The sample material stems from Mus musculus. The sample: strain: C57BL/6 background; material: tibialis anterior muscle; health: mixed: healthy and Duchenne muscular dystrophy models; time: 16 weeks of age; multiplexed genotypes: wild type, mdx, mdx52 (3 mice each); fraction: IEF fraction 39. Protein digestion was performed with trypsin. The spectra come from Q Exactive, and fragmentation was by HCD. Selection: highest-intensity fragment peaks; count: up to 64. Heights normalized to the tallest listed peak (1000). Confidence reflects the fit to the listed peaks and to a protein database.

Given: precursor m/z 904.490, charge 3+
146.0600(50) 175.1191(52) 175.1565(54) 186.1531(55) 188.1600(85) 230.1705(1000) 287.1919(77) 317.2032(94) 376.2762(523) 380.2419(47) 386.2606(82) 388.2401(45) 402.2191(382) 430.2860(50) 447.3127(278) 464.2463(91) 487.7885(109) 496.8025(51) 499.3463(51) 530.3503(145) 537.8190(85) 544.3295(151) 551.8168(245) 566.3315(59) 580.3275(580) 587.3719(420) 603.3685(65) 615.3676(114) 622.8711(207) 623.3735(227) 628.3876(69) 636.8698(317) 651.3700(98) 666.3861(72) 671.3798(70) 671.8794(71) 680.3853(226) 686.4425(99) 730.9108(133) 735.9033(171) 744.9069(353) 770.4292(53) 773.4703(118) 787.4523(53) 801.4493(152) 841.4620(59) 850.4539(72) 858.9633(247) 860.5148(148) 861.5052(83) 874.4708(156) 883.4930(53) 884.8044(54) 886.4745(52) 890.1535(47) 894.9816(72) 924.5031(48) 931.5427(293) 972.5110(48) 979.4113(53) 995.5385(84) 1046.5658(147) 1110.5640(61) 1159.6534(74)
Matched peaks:
376.28 → y1
447.31 → y2
651.37 → y4
924.50 → y7
995.54 → y8
1110.56 → y9
287.19 → b1
402.22 → b2
380.24 → b3^2
487.79 → b5^2
551.82 → b6^2
1159.65 → b7
580.33 → b7^2
636.87 → b8^2
680.39 → b9^2
744.91 → b10^2
801.45 → b11^2
858.96 → b12^2
430.29 → y2-NH3
530.35 → y3-CH4SO
587.37 → y4-CH4SO
686.44 → y5-CH4SO
773.47 → y6-CH4SO
931.54 → y8-CH4SO
1046.57 → y9-CH4SO
671.38 → b9-H2O^2
735.90 → b10-H2O^2
850.45 → b12-NH3^2
972.51 → b15-H2O^2
230.17 → whole tag
671.88 → b9-H2O^2 13C
Candidate: (+229.16)-GDK(+229.16)TNQGISELN(+0.98)ASSVGM(+15.99)AK(+229.16) (99%)
Modifications: a TMT 6/10/11-plex tag on the N-terminus, a TMT 6/10/11-plex tag on K3, deamidation on N12, oxidation on M18 and a TMT 6/10/11-plex tag on K20
Formula: C105[13C]12H198N27[15N]3O40S
Monoisotopic mass: 2710.4416 Da
Explained intensity: 70%
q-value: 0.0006
From protein: Phosphorylase b kinase regulatory subunit alpha, skeletal muscle isoform (Phka1, P18826)
Taxon: Mus musculus
Precursor neutral mass: 2710.448 Da